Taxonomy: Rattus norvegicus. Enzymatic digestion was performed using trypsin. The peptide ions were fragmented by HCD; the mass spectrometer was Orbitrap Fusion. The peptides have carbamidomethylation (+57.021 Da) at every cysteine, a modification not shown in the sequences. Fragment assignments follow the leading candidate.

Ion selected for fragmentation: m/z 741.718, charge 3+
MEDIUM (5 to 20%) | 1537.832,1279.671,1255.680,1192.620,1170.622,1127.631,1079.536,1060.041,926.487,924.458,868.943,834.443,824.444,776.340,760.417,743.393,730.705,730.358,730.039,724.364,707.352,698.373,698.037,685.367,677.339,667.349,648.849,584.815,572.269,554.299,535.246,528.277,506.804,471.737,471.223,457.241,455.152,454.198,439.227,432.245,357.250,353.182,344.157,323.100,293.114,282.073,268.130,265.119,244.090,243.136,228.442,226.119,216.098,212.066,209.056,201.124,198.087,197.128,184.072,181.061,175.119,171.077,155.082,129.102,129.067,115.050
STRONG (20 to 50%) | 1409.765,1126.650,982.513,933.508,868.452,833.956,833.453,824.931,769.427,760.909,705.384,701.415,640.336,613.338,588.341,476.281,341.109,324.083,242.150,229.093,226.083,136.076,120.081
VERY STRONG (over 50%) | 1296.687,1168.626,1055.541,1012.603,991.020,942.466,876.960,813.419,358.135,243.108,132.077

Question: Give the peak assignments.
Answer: y(1) at 175.119, internal-SQ-H2O at 198.087, internal-LS at 201.124, internal-SQ at 216.098, b(2)-NH3 at 226.083, internal-QL at 242.150, b(2) at 243.108, internal-QD at 244.090, b(3)-NH3 at 341.109, internal-SQQ at 344.157, b(3) at 358.135, internal-HSTL at 439.227, b(4)-NH3 at 454.198, internal-LSQQ at 457.241, b(4) at 471.223, y(8) 2+ at 471.737, y(4) at 476.281, y(9) 2+ at 528.277, y(10) 2+ at 584.815, y(5) at 613.338, y(11)-NH3 2+ at 640.336, y(11) 2+ at 648.849, y(12) 2+ at 705.384, y(6)-H2O at 724.364, y(13)-H2O 2+ at 760.417, y(13)-NH3 2+ at 760.909, y(13) 2+ at 769.427, y(7) at 813.419, y(14)-H2O 2+ at 824.444, y(14)-NH3 2+ at 824.931, y(14) 2+ at 833.453, y(14) 2+ isotope at 833.956, y(15)-NH3 2+ at 868.452, y(15) 2+ at 876.960, y(8)-H2O at 924.458, y(16) 2+ at 933.508, y(8) at 942.466, y(17)-NH3 2+ at 982.513, y(17) 2+ at 991.020, y(9) at 1055.541, y(10) at 1168.626, y(11)-NH3 at 1279.671, y(11) at 1296.687, y(12) at 1409.765, y(13) at 1537.832

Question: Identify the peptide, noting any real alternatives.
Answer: NQDLSQQLQLLEAEHSTLR [99%]

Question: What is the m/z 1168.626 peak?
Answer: m/z: 1168.626 | Ion: y(10) | Description: the last 10 residues (LLEAEHSTLR), charge 1+